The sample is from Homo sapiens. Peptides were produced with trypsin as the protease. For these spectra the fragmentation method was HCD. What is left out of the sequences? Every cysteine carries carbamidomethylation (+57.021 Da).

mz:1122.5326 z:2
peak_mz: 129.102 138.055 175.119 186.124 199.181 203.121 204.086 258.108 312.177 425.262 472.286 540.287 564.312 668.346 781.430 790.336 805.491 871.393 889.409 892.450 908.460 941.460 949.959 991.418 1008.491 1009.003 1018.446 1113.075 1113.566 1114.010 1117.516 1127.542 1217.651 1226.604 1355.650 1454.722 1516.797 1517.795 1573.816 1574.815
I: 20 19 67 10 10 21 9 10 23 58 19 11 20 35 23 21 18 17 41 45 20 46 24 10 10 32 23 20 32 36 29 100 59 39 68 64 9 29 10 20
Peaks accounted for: 175.119 (y1 +R), 312.177 (y2 +H), 425.262 (y3 +L), 540.287 (y4 +D), 668.346 (y5 +Q), 781.430 (y6 +I), 941.460 (y7 +C), 1127.542 (y8 +W), 1226.604 (y9 +V), 1355.650 (y10 +E), 1454.722 (y11 +V), 892.450 (y15^2), 949.959 (y16^2 +D), 790.336 (b8), 889.409 (b9 +V), 1018.446 (b10 +E), 1117.516 (b11 +V), 871.393 (b9-H2O), 203.121 (a2), 1114.010 (parent-NH3^2), 186.124 (int(GK))
What it could be:
1. MVDDGSGKVEVWCIQDLHR [almost certain, 99%]
Chemical formula: C95H150N28O31S2 | Calculated mass: 2243.0463 Da | Mass error: +1.9 ppm | Explained intensity: 68%